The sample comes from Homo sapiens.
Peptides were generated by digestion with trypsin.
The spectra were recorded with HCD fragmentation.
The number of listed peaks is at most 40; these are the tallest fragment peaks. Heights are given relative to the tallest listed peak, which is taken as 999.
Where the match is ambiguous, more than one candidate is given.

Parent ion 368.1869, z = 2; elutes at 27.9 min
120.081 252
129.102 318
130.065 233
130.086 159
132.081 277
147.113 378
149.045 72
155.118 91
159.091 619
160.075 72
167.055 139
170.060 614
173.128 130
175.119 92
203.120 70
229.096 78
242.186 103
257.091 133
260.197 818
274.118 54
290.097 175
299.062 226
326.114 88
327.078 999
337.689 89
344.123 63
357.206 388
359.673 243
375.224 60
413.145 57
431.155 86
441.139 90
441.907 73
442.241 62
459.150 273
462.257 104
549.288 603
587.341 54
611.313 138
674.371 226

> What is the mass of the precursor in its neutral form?
With 1.00728 as the proton mass, (m/z − 1.00728) × 2 = 734.359 Da.

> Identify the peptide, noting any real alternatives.
WSSDLK
Assignment confidence: firm
Competing matches: none close

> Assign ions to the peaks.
{"y1": 147.113, "y2": 260.197, "y3": 375.224, "y4": 462.257, "y5": 549.288, "b2": 274.118, "y1-H2O": 129.102, "y1-NH3": 130.086, "y2-H2O": 242.186, "parent-NH3^2+": 359.673, "int. SSD": 290.097, "imm W": 159.091}

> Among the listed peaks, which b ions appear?
b2.

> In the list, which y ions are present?
y1, y2, y3, y4 and y5.

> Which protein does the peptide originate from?
PHD finger protein 21A (PHF21A, Q96BD5), residues 572 to 577.